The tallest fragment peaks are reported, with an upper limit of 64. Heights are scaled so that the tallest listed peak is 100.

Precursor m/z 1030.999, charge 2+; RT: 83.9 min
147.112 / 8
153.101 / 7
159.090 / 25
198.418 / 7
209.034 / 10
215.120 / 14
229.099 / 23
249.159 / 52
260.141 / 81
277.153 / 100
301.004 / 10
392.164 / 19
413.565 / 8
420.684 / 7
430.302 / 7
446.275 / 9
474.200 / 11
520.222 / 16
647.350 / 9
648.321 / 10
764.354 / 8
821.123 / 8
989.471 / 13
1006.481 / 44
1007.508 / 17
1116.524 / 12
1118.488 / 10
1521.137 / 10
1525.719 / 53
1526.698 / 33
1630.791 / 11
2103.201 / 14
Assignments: 147.112: y1 +K, 446.275: y3 +WL, 647.350: y5 +NS, 1525.719: y12, 277.153: b2 +YL, 989.471: y8-NH3, 249.159: a2, 229.099: int PM, 260.141: int MK, 392.164: int PMY, 474.200: int PFDN, 520.222: int PMYQ, 159.090: imm. W
Rank 1: YLMKPMYQPFDNSWLK [90%]
PTMs: none
Molecular formula: C98H141N21O24S2
Calculated mass: 2059.9900 Da
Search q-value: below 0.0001
Taxon: Nitrospira moscoviensis
Measured neutral mass: 2059.983 Da

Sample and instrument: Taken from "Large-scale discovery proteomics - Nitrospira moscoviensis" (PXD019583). The analysed material came from Nitrospira moscoviensis. The sample: run type: fraction series; strain: M-1; genome: NZ_CP011801.1; material: cells; medium: NOB mineral salts medium with nitrite; setting: membrane bioreactor, steady state; extract: soluble protein fraction, high pH reversed-phase fractionated; fraction: high pH fraction 8. Peptides were generated by digestion with trypsin. Spectra were acquired on Q Exactive.